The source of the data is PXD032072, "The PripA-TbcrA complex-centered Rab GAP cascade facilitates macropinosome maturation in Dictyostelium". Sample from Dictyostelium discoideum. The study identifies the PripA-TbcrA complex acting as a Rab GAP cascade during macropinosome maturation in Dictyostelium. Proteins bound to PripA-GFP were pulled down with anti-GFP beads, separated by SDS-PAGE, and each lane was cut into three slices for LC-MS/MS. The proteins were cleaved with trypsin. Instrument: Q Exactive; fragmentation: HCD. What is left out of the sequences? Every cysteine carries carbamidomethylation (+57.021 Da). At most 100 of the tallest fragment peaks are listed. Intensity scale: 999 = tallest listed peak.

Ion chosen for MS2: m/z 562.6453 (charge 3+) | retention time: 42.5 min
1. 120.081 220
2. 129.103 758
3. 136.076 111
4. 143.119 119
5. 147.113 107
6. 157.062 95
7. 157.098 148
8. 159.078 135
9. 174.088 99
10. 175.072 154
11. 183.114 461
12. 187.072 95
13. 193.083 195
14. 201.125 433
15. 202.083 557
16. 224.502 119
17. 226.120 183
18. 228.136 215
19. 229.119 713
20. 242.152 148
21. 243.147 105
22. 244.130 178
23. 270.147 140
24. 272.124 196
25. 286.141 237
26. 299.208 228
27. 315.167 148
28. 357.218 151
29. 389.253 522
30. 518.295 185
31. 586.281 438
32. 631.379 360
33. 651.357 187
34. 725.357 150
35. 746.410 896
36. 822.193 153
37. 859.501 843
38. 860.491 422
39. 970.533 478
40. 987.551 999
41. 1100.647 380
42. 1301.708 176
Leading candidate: IDGVSNIQIDLENKK (firm)
Modified residues: none; Calculated monoisotopic mass: 1684.8996 Da; Mass error: +8.6 ppm; Bond coverage: 11 of 14; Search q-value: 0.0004; Taxon: Dictyostelium discoideum; Neutral mass: 1684.914 Da
Annotation: 129.10 = y1-H2O, 147.11 = y1, 157.10 = GV internal, 174.09 = SN-CO internal, 201.13 = a2, 202.08 = SN internal, 226.12 = GVS-H2O internal, 228.14 = NI internal, 229.12 = b2, 242.15 = IQ internal, 243.15 = NK internal, 244.13 = GVS internal, 272.12 = DGV internal, 286.14 = b3, 315.17 = SNI internal, 389.25 = y3, 518.30 = y4, 586.28 = b6, 631.38 = y5, 651.36 = y11 2+, 746.41 = y6, 859.50 = y7, 970.53 = y8-NH3, 987.55 = y8, 1100.65 = y9, 1301.71 = y11